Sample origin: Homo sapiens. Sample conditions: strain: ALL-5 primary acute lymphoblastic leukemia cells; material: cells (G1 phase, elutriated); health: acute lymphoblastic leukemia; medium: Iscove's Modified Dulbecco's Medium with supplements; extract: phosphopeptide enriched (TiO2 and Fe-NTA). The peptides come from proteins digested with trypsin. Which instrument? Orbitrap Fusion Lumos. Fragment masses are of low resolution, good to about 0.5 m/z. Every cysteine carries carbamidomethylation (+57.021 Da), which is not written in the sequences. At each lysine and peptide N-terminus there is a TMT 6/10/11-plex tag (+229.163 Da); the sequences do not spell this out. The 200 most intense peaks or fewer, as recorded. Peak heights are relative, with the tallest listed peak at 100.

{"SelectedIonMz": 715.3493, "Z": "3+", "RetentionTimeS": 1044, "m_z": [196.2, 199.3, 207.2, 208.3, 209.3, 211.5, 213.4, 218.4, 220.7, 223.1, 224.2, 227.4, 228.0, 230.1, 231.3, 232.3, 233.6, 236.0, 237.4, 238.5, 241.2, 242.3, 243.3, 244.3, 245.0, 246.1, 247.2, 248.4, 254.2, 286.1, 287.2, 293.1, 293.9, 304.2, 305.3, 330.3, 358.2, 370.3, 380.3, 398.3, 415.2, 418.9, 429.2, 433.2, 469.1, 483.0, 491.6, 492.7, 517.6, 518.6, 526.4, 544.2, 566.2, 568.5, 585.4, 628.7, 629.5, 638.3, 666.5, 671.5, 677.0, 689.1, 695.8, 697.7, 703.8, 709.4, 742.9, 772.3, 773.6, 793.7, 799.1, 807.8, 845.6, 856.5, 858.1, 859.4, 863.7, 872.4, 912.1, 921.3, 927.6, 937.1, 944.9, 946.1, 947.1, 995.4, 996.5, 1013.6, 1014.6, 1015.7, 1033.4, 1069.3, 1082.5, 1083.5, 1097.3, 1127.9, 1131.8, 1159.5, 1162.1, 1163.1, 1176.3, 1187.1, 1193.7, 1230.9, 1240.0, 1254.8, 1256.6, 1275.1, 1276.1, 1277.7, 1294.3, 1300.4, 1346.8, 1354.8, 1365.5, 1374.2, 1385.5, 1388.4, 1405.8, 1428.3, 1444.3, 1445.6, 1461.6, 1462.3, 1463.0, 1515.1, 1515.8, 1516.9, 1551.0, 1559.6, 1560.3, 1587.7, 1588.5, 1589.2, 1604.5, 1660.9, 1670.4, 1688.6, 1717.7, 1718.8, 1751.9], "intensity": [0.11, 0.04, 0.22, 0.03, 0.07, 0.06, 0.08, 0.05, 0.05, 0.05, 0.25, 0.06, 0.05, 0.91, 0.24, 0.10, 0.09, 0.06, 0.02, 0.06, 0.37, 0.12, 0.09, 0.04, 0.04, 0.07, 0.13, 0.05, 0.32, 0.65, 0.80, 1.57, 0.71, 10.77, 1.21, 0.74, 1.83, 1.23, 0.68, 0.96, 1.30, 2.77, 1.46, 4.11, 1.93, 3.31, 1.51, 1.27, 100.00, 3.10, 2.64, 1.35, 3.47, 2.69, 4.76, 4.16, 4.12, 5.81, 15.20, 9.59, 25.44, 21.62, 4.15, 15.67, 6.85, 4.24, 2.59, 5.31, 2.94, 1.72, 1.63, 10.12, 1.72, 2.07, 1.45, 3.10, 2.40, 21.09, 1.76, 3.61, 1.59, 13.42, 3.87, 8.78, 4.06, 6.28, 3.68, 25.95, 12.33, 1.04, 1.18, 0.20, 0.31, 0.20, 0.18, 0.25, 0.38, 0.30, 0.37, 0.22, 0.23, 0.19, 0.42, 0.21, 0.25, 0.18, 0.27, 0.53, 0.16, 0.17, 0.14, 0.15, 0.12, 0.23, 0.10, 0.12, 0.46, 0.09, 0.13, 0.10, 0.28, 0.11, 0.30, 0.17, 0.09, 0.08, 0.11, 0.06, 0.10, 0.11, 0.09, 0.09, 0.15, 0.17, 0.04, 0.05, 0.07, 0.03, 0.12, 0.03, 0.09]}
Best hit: QARPGPQS(+79.97)PGSPLEEER (0.95)
Modifications: phosphorylation on S8; Elemental formula: C84[13C]4H144N26[15N]O33P; Bond coverage: 8 of 16; Order taken from the database: Q1-R3, P4-P6, P9-G10, P12-E14, E16-R17
Fragment matches:
mz,ion
304.2,y2
433.2,y3
772.3,y6
859.4,y7
1013.6,y9
585.4,b3
418.9,b6++
483.0,b7++
856.5,b14++
921.3,b15++
995.4,y9-H2O
517.6,b8-H3PO4++
638.3,b11-H3PO4++
742.9,b13-H3PO4++
807.8,b14-H3PO4++
872.4,b15-H3PO4++
709.4,precursor-H2O+++
996.5,y9-H2O M+1
1014.6,y9 M+1